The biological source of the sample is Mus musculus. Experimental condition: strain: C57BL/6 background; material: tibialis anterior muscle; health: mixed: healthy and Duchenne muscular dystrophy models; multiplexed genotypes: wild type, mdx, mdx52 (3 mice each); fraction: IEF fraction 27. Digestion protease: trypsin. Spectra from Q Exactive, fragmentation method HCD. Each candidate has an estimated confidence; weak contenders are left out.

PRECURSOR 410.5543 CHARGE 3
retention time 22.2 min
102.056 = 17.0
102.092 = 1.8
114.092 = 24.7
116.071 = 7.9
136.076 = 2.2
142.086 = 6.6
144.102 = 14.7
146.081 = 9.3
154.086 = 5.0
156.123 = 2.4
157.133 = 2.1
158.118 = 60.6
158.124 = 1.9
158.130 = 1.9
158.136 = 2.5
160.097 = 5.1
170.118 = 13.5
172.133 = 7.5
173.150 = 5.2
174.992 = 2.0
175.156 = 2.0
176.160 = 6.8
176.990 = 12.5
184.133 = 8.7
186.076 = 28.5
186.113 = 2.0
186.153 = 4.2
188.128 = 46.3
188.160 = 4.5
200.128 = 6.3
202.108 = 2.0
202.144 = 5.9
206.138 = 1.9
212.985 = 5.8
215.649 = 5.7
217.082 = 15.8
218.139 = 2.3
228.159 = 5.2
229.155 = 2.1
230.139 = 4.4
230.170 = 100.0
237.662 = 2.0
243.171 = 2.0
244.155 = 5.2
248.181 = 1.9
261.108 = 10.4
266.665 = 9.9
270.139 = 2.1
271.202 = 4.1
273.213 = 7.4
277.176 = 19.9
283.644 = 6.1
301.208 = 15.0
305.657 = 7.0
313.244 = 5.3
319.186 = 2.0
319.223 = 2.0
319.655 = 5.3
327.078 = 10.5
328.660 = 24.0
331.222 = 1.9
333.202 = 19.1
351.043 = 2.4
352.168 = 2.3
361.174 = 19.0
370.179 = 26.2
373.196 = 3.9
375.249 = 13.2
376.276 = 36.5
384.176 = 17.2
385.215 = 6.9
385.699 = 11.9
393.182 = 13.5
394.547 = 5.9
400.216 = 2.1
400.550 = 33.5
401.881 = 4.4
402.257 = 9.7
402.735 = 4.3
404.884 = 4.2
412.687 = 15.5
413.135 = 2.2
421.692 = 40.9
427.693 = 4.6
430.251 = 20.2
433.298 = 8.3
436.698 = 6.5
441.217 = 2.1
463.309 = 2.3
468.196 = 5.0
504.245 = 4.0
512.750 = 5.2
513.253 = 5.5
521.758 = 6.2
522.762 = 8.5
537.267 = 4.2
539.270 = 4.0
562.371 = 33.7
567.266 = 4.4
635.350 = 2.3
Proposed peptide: [+229.1629]-AEVAESK[+229.1629], carrying a calcium ion in place of two protons (+37.947 Da) at an undetermined site
Certainty: 40%
Neutral mass: 1228.641 Da
Identified fragments: 376.28 is y1 | 463.31 is y2 | 301.21 is b1 | 468.20 is b2 | 567.27 is b3 | 273.21 is a1 | 539.27 is a3 | 102.06 is immonium E | 230.17 is cleaved tag